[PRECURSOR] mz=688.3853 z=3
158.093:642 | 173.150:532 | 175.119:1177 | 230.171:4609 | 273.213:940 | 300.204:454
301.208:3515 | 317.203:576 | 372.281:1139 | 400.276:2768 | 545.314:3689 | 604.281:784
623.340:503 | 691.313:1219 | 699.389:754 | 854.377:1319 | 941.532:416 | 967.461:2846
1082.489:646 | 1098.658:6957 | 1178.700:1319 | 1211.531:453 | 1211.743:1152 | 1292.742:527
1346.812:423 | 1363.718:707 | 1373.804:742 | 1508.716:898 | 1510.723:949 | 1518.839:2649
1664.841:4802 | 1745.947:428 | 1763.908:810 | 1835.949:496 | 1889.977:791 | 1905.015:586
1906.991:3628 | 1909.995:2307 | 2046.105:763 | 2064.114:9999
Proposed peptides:
* (tmt)-SLDPENPTK(tmt)SC(cam)K(tmt), probability 80%
Measured neutral mass: 2062.134 Da
Ion assignments: 230.171 [tag ion], 317.203 [b1], 545.314 [b3], 623.340 [y3], 1178.700 [y6], 1292.742 [y7], 1518.839 [y9]

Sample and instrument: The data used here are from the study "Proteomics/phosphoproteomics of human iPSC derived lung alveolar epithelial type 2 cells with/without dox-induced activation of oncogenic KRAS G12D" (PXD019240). Sample origin: Homo sapiens. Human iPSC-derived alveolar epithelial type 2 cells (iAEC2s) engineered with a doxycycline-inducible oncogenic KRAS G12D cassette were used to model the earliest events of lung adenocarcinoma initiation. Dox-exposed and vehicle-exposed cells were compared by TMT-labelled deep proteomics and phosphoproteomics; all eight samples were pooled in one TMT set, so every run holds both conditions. Conditions of this sample: strain: iPSC line with NKX2-1 GFP and SFTPC tdTomato reporters; material: iPSC-derived alveolar epithelial type 2 cells; genotype: doxycycline-inducible KRAS G12D in AAVS1; extract: whole proteome; tmt mix: doxycycline vs vehicle. For digestion, trypsin was used. Acquired on Q Exactive HF-X. Where isotope peaks gave a fragment's charge, it was converted to its singly charged m/z.